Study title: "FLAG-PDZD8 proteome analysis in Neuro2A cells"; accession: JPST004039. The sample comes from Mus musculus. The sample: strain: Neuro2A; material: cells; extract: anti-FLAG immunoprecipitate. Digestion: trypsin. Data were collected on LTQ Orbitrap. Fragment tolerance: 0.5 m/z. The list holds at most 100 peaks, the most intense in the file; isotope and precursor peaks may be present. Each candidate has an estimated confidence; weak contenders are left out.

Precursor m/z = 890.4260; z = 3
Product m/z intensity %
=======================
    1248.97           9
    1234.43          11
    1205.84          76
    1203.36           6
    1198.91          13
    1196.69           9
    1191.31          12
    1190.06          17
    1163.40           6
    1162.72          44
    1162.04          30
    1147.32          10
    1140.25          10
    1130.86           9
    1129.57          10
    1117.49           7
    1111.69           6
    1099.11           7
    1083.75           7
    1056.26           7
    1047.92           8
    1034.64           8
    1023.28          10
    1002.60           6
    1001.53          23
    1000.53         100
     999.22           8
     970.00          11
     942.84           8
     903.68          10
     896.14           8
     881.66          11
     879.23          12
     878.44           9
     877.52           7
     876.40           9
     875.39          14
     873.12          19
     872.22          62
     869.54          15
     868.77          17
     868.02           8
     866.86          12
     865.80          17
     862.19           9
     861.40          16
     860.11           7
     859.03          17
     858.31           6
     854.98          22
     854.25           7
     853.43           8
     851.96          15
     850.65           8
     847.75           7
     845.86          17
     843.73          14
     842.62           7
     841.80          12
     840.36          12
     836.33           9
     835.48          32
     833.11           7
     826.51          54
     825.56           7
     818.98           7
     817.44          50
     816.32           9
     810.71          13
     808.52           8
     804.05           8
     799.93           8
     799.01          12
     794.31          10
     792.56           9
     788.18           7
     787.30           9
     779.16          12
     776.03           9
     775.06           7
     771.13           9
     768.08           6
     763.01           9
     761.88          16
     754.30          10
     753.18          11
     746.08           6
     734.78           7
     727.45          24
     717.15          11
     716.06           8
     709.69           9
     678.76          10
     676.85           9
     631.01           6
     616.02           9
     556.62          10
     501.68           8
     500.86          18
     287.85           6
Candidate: [Carbamidomethyl]-TTSPATDAGHVQETSEPSLQALESR
Confidence: 65%
Runners-up: something else (35%)
Assignments: y7 = 816.32 | y8 = 903.68 | y9 = 1000.53 | y10 = 1129.57 | y18(2+) = 970.00 | y22(2+) = 1162.04 | y23(2+) = 1205.84 | b13(2+) = 676.85 | b14(2+) = 727.45 | b15(2+) = 771.13 | b16(2+) = 835.48 | b20(2+) = 1047.92 | b21(2+) = 1083.75 | b22(2+) = 1140.25 | y10-H2O = 1111.69 | b16-H2O(2+) = 826.51 | y9 iso1 = 1001.53